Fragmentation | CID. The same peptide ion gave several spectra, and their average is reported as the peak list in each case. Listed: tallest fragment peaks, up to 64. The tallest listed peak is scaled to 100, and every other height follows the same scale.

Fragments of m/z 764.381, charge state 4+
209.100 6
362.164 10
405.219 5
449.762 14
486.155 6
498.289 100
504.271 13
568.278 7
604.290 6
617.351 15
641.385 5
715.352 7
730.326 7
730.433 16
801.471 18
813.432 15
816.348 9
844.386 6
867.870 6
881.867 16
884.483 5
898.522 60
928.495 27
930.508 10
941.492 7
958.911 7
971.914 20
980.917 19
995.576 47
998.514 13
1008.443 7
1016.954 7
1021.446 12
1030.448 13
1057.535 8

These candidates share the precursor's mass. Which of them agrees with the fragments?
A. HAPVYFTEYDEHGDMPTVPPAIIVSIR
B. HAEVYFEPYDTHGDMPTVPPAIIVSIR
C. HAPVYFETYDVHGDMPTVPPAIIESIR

It's C: HAPVYFETYDVHGDMPTVPPAIIESIR. Match counts for b and y ions: 4 for A, 1 for B and 18 for C.

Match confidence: 99%
Annotated peaks: [(209.100, "b2"), (405.219, "b4"), (449.762, "y8(2+)"), (498.289, "y9(2+)"), (504.271, "y4"), (568.278, "b5"), (617.351, "y5"), (715.352, "b6"), (730.326, "b12(2+)"), (730.433, "y6"), (801.471, "y7"), (816.348, "b14(2+)"), (844.386, "b7"), (881.867, "b15(2+)"), (898.522, "y8"), (971.914, "b17-H2O(2+)"), (980.917, "b17(2+)"), (995.576, "y9"), (1021.446, "b18-H2O(2+)"), (1030.448, "b18(2+)")]